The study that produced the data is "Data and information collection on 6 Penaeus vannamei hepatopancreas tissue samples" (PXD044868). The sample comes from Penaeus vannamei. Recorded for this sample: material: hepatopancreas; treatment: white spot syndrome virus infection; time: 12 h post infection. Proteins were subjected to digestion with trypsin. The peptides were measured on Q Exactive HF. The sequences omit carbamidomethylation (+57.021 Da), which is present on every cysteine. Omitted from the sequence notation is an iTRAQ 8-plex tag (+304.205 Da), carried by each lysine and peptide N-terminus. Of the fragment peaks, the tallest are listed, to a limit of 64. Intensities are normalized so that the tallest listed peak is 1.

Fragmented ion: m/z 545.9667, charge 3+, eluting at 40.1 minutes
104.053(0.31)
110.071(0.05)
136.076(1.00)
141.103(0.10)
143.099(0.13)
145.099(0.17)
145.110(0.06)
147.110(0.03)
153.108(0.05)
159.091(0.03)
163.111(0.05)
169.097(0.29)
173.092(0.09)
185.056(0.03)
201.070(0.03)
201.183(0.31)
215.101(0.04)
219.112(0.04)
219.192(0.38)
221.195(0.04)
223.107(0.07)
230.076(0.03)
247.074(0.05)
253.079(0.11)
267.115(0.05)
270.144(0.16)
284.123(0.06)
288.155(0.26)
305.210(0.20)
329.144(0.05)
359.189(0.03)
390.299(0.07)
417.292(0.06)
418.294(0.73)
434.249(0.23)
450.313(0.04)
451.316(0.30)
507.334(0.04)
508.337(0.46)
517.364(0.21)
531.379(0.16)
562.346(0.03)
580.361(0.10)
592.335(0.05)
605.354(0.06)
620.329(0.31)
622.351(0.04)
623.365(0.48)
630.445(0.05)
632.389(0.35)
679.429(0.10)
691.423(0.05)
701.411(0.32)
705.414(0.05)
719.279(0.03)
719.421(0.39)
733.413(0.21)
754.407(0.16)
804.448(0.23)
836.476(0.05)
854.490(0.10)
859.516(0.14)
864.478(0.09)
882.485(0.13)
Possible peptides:
1) LVDSYMDGK	99%
PTMs: only the fixed ones
Elemental formula: C58[13C]14H118N16[15N]2O22S
Error: -1.0 ppm
Intensity explained: 54%
Cleavages seen: 8 of 8
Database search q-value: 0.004
Protein's organism: Penaeus vannamei
Fragment assignments:
136.076,imm(Y)
418.294,b1
623.365,y3
508.337,y2
719.421,b4
632.389,b3
701.411,b4-H2O
104.053,imm(M)
451.316,y1
517.364,b2
305.210,cleaved tag
754.407,y4
882.485,b5
854.490,a5
864.478,b5-H2O
390.299,a1
605.354,y3-H2O
247.074,int. MD
691.423,a4
215.101,int. VD